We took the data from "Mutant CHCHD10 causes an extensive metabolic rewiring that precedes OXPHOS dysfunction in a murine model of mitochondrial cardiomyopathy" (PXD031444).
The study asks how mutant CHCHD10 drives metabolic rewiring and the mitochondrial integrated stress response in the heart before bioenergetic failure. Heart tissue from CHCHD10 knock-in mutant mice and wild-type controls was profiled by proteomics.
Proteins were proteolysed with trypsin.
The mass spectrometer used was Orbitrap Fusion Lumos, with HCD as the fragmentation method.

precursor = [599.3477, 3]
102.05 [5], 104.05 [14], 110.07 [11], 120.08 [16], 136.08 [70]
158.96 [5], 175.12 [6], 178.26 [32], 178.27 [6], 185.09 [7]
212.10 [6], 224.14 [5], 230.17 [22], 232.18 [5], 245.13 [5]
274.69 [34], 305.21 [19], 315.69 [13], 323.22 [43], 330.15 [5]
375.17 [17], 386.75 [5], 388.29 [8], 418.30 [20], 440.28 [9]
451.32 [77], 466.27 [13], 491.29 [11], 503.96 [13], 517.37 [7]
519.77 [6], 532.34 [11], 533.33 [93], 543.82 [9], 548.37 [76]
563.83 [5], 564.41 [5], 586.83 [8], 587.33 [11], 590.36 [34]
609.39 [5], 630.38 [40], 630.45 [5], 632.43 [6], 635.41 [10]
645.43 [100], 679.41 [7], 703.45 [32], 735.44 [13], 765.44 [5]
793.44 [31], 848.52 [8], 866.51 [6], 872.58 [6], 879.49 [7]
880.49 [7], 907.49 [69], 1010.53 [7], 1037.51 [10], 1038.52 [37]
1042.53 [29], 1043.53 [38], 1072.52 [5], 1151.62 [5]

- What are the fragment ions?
  m/z 645.43: y3
m/z 533.33: b2
m/z 451.32: y1
m/z 548.37: y2
m/z 136.08: immonium Y
m/z 907.49: b5
m/z 323.22: y3²⁺
m/z 630.38: b3
m/z 274.69: y2²⁺
m/z 793.44: b4
m/z 418.30: b1
m/z 305.21: whole tag
m/z 375.17: internal-PYN
m/z 104.05: immonium M
m/z 880.49: a5 13C
m/z 879.49: a5
m/z 765.44: a4
m/z 1151.62: b7

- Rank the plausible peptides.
  (+304.21)-LDPYNMLPPK(+304.21)
Reliability: 0.99